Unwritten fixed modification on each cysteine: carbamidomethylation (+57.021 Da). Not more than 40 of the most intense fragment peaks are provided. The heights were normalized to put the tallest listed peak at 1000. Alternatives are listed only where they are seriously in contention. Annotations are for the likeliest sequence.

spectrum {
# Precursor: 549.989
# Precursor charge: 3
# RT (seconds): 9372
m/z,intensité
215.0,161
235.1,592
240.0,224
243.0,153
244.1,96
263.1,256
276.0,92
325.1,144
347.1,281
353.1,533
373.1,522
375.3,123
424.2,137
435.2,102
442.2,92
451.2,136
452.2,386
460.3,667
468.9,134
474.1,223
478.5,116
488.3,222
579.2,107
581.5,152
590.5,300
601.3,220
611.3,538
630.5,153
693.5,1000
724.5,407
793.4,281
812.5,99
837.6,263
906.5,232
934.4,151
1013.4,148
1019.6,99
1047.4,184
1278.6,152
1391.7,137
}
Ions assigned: 276.0 y2, 375.3 y3, 474.1 y4, 611.3 y5, 724.5 y6, 837.6 y7, 468.9 y8^2, 590.5 y10^2, 1278.6 y11, 1391.7 y12, 235.1 b4^2, 581.5 y10-18^2, 240.0 b2-17, 353.1 b3-17, 451.2 b4-18, 452.2 b4-17, 793.4 b7-18, 906.5 b8-18, 1019.6 b9-18
Leading candidate: QQLVQDVLLHVVEK, probability 0.99
PTMs: none; Intensity explained: 50%; Cleavages seen: 10 of 13; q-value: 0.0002; Precursor neutral mass: 1646.945 Da; Order taken from the database: Q5-D6, E13-K14

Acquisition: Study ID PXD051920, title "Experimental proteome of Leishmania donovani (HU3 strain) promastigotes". Origin (species): Leishmania donovani. The sample: strain: HU3; material: promastigote cells; time: mid-logarithmic growth phase; medium: RPMI with 10% fetal bovine serum and hemin. Proteins were cut into peptides with trypsin. Mass spectrometer: LTQ Orbitrap Velos. Fragment tolerance: 0.5 m/z.